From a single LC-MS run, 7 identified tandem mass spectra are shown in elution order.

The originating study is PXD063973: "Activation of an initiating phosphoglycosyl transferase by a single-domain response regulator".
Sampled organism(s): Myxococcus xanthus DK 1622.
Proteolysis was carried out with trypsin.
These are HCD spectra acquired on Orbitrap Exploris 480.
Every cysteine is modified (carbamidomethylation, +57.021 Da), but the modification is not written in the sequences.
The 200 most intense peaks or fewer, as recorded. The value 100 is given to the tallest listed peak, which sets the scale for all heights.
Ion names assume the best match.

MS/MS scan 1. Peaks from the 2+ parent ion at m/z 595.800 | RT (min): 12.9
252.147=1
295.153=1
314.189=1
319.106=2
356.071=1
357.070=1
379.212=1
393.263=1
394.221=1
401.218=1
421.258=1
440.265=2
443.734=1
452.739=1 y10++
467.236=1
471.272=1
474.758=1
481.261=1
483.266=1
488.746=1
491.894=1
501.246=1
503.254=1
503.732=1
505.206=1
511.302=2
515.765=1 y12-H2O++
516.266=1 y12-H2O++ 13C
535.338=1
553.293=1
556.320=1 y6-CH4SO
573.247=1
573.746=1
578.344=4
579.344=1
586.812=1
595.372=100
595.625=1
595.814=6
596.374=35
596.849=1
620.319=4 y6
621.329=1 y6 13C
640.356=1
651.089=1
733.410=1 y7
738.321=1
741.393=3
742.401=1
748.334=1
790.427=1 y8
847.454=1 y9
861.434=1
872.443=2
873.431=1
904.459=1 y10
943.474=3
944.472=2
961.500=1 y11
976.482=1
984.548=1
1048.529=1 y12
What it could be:
1) AASGGGGIGM[Oxidation]AVAR, 0.99
Apparently also in the isolation window: SCAMTEAPAPR [z=2] - 319.11 is b3, 440.27 is y4, 511.30 is y5, 741.39 is y7, 943.47 is y9

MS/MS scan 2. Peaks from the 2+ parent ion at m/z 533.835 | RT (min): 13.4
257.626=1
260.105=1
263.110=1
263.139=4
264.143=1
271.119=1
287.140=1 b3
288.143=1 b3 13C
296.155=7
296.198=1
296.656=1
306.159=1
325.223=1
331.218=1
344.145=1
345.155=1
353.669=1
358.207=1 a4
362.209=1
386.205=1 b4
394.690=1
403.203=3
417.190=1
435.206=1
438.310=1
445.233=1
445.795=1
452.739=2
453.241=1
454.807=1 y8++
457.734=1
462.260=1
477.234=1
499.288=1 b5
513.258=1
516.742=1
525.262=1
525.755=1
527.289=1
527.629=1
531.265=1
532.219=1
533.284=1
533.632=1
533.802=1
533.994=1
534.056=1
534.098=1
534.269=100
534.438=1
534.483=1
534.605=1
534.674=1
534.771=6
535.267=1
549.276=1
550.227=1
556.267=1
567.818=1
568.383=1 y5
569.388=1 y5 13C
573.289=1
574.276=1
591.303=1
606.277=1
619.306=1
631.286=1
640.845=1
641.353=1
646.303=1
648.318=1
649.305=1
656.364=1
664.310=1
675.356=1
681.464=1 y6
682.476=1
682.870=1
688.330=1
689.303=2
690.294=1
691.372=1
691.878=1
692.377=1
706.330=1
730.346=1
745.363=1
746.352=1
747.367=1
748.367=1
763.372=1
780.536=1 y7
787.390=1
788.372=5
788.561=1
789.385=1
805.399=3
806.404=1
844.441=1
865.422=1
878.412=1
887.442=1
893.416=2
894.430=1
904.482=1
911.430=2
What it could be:
1) TGQVIPVKPK, 0.90
Apparently also in the isolation window: YVVDEMRR [z=2] - 263.14 is b2, 331.22 is y2, 362.21 is b3, 462.26 is y3, 477.23 is b4, 591.30 is y4, 606.28 is b5, 706.33 is y5, 805.40 is y6, 893.42 is b7

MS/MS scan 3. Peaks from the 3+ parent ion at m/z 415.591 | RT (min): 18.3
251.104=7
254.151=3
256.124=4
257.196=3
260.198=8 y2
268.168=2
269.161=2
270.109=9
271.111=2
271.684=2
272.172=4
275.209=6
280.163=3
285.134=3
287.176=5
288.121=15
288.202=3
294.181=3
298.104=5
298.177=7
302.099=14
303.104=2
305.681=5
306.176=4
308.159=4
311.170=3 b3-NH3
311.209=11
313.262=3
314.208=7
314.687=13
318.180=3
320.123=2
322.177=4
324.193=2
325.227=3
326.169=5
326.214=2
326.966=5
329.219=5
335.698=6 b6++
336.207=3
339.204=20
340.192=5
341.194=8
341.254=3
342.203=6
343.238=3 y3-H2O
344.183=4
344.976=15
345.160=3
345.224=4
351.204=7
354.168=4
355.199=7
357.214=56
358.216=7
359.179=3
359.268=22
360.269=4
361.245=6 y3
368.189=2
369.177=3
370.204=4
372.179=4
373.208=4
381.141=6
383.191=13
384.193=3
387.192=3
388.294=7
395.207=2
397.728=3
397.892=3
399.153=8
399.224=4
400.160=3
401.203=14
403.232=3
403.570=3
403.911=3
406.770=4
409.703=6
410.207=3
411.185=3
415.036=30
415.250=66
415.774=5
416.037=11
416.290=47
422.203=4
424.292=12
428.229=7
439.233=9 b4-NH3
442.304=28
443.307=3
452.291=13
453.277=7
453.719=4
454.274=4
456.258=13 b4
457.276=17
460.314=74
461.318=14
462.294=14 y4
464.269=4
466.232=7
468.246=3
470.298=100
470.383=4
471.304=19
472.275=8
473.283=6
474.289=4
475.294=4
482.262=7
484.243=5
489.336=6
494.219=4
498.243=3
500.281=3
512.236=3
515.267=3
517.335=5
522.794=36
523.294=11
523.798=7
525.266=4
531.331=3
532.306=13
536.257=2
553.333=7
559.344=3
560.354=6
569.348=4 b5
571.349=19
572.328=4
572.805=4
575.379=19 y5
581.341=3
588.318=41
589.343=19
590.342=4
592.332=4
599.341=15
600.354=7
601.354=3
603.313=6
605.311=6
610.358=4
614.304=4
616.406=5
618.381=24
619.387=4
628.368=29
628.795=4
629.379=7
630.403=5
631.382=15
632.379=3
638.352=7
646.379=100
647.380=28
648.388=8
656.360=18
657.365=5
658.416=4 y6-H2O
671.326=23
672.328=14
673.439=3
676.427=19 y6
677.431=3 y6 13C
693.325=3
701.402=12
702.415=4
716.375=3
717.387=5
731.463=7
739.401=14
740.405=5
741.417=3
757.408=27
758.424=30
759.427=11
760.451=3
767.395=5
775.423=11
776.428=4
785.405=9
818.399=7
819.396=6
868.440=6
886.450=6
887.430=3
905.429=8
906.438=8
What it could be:
1) KQAQITLTTIK, 0.90

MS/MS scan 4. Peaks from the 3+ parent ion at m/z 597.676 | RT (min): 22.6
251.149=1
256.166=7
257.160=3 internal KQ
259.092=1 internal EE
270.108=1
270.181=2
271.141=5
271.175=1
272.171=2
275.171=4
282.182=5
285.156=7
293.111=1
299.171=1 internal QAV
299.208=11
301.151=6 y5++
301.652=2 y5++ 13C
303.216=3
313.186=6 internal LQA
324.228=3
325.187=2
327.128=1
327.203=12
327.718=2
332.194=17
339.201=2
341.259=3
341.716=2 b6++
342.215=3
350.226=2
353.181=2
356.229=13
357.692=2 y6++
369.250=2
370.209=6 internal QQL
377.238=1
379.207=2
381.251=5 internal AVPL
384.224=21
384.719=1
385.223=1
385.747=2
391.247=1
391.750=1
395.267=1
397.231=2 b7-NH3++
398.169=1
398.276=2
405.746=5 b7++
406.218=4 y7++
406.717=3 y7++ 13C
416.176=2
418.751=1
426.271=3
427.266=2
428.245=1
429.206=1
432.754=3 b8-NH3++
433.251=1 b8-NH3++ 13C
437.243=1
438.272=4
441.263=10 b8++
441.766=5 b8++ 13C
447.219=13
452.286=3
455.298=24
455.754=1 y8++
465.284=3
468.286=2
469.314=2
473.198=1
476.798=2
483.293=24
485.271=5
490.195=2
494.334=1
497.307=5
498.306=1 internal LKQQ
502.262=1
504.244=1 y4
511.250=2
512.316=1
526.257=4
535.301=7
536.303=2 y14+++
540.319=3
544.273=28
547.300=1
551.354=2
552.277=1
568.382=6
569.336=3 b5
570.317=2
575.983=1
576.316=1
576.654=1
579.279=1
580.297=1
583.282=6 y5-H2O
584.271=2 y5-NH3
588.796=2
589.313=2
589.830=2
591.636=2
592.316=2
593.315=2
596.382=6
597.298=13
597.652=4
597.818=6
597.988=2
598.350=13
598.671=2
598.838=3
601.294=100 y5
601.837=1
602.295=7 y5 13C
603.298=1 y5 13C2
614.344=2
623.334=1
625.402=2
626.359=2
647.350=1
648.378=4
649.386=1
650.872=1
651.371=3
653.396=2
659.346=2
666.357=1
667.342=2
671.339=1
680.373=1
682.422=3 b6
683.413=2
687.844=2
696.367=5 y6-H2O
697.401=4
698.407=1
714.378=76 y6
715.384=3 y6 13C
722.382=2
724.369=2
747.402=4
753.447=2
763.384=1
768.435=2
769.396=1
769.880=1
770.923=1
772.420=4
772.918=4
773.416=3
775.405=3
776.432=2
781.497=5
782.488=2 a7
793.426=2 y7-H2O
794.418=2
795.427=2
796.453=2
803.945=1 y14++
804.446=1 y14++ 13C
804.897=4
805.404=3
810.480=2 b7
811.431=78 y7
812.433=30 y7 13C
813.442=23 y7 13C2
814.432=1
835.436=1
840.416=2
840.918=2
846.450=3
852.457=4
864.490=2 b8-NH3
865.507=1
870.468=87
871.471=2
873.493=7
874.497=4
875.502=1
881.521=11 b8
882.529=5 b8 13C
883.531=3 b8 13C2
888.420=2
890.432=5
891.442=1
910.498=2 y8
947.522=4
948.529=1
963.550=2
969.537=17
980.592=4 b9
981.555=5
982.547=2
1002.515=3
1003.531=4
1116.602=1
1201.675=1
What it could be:
1) ALKQQLQAVPLPEEAR, 0.90
Apparently also in the isolation window: VM[Oxidation]NEVAKEPQLGVFGR [z=3] - 379.21 is y3, 490.20 is b4, 535.30 is y5, 648.38 is y6, 873.49 is y8, 1201.68 is y11

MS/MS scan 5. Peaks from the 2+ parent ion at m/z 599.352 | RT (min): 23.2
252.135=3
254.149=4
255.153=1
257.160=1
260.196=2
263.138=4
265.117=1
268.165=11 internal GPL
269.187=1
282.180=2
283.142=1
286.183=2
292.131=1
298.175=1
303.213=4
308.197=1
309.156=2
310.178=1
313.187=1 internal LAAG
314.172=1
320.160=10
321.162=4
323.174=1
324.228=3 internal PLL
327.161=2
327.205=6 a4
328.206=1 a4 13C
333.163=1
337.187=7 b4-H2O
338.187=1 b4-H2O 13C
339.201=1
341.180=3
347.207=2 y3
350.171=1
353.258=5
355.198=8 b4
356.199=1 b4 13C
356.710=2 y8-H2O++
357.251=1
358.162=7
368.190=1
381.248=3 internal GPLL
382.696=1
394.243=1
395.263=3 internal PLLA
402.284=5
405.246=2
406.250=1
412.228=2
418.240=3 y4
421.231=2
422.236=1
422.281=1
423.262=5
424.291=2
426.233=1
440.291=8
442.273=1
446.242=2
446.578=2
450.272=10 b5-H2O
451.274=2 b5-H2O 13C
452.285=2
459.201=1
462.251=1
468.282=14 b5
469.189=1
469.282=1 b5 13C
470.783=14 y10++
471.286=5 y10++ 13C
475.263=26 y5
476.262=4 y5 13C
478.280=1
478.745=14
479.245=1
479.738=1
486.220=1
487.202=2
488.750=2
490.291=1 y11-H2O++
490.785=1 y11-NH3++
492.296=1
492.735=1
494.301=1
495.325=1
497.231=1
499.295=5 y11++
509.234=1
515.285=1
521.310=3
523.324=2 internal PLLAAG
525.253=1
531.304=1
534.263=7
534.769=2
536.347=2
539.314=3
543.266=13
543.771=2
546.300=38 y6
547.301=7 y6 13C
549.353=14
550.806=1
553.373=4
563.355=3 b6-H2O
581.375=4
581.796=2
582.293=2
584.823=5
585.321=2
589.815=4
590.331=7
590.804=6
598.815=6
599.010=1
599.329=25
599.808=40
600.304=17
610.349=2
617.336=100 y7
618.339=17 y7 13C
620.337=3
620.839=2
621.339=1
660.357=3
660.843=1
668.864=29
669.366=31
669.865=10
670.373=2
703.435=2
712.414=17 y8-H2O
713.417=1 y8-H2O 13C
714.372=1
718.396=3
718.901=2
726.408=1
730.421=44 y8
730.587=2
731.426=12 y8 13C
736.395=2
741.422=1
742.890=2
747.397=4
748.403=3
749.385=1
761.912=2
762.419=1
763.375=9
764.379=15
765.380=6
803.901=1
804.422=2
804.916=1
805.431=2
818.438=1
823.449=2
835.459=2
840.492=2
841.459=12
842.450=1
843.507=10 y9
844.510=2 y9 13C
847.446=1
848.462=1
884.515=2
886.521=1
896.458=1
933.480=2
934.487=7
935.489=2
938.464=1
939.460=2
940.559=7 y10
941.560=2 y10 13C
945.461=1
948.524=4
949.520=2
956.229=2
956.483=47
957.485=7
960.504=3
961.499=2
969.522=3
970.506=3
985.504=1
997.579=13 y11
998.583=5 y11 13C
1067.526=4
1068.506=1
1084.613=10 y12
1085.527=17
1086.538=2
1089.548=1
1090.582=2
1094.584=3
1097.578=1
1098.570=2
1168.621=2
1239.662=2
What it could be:
1) LSGPLLAAGATAR, 0.99

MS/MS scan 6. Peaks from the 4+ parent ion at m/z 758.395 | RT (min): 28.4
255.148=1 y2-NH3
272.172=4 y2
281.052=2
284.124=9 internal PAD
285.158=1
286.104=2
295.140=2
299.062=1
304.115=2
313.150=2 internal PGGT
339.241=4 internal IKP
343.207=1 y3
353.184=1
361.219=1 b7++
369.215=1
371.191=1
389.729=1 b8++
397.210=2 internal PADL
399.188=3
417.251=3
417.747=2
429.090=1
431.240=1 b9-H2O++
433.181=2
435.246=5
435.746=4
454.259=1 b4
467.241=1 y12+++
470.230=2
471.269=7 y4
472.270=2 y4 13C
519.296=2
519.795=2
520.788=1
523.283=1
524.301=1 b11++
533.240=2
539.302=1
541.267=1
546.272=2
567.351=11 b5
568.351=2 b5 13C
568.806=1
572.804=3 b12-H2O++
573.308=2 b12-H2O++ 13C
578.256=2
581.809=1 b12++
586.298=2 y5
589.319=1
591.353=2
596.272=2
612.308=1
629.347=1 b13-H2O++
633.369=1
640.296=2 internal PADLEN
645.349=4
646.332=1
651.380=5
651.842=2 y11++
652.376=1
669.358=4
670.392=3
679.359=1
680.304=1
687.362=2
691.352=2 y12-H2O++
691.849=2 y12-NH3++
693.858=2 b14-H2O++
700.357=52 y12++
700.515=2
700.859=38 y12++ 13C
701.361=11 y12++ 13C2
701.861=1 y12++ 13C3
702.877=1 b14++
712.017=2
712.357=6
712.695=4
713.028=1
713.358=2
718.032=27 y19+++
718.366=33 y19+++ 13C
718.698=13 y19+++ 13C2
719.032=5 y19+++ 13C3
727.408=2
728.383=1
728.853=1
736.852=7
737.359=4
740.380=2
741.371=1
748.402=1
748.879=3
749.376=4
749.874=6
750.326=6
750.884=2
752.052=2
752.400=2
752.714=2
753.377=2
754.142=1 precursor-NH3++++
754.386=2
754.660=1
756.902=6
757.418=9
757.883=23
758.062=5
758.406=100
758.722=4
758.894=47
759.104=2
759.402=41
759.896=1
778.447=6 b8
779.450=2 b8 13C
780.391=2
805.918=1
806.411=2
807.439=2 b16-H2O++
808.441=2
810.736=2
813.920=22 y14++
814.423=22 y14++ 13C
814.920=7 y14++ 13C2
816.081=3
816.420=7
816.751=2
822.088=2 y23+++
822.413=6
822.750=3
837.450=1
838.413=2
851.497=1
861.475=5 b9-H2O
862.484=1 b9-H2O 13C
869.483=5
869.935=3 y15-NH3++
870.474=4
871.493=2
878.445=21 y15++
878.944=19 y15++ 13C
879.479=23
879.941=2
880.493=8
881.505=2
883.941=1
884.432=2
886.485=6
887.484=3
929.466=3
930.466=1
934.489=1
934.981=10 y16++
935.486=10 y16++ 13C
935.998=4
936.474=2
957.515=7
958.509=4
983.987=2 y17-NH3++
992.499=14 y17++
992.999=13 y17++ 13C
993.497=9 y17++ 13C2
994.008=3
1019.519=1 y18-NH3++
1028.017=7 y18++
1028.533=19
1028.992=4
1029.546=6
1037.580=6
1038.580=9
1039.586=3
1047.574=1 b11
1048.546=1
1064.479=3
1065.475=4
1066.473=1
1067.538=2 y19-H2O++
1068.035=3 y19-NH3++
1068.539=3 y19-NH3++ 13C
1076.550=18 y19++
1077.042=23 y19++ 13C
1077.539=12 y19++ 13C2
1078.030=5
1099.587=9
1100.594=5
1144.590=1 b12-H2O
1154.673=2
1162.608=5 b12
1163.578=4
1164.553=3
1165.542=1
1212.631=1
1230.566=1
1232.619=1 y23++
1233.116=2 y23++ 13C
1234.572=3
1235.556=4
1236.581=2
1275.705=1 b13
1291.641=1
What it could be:
1) DIKPIPGGTPADLENLPGRVEFQDQAPR, 0.90

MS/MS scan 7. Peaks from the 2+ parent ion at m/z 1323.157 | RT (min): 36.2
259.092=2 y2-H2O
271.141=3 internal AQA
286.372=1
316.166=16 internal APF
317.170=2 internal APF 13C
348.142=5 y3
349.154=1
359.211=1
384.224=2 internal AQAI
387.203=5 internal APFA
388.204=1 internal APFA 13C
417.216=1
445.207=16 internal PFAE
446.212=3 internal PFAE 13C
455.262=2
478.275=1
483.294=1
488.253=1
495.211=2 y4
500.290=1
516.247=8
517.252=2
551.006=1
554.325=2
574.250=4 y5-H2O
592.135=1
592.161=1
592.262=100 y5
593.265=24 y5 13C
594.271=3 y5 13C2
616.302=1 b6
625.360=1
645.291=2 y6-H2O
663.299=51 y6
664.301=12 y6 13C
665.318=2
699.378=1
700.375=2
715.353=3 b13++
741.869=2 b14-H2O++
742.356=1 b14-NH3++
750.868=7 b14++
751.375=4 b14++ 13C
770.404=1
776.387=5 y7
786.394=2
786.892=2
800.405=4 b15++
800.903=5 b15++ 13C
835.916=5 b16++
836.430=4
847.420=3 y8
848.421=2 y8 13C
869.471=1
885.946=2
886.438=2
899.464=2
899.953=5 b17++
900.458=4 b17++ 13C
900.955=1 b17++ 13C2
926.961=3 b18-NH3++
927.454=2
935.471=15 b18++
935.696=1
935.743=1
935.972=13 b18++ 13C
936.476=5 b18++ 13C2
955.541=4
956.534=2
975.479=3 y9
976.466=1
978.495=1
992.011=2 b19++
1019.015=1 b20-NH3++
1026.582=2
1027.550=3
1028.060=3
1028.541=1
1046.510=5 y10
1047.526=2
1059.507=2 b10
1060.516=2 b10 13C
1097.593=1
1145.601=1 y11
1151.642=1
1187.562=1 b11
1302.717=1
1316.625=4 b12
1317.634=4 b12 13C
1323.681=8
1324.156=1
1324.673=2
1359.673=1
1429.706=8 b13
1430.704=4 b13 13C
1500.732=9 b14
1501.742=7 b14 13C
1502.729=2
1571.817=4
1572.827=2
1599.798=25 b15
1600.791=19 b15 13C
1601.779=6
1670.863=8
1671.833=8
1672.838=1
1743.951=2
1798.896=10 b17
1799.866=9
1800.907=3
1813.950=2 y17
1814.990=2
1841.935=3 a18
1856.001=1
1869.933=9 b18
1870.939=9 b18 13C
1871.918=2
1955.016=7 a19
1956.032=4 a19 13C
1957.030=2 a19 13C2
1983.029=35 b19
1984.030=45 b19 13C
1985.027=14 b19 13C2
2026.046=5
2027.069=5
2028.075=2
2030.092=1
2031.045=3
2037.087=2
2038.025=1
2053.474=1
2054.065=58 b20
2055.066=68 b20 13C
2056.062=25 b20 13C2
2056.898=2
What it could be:
1) ATNSELSEARQELAVAQAIAPFAEE, 0.99